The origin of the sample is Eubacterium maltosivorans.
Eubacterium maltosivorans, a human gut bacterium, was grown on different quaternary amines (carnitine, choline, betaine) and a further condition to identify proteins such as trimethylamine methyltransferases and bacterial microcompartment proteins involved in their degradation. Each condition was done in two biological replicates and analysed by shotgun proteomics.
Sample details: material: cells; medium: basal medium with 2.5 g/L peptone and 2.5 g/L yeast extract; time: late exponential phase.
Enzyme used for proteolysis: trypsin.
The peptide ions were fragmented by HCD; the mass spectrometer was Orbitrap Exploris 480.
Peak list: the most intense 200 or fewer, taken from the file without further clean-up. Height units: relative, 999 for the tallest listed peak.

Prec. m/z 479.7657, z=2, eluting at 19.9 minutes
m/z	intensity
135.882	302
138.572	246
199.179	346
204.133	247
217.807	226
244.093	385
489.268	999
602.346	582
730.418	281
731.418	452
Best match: ENLLGEVGK (99%)
Theoretical neutral mass: 957.5131 Da
Error: +3.9 ppm
Intensity explained: 54%
Cleavages seen: 4 of 8
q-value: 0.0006
From protein: Electron transfer flavoprotein alpha/beta-subunit N-terminal domain-containing protein (CPZ25_012180, A0A4P9C9C7)
Fragment matches: [(204.133, "y2"), (244.093, "b2"), (489.268, "y5"), (602.346, "y6")]